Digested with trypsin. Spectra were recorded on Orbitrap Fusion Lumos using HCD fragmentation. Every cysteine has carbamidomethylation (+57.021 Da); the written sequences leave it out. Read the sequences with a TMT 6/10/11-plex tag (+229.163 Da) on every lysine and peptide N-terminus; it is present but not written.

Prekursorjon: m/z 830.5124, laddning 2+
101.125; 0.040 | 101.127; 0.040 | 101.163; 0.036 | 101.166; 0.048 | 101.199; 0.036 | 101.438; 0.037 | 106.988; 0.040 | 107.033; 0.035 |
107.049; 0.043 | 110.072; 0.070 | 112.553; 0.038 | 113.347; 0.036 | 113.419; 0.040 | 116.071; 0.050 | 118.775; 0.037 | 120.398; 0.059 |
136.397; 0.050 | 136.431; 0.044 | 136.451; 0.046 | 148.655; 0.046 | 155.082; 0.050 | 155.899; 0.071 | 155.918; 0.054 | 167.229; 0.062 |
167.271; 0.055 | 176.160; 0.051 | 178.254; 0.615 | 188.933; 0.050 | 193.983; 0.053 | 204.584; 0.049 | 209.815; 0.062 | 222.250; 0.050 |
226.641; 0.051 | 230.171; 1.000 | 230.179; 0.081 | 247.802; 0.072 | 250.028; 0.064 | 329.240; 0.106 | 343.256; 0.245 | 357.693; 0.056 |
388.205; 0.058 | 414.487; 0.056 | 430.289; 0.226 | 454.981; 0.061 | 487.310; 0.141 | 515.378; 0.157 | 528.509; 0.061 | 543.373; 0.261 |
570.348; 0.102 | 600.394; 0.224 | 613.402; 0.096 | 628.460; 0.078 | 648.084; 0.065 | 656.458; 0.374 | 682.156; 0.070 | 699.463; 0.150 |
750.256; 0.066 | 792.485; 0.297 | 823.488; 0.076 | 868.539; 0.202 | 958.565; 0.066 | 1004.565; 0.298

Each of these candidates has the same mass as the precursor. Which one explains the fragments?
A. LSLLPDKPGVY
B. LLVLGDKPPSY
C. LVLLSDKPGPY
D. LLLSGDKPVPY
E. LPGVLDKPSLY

A
b and y ions that find a matching peak: 8 for A, 1 for B, 1 for C, 3 for D and 1 for E.

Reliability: 0.99
Marked peaks: 230.171 = intact tag; 343.256 = b1+; 430.289 = b2+; 515.378 = a3+; 543.373 = b3+; 570.348 = internal PDK; 613.402 = b7++; 628.460 = a4+; 656.458 = b4+; 792.485 = y5+; 823.488 = internal PDKPGV; 868.539 = b6+; 1004.565 = y7+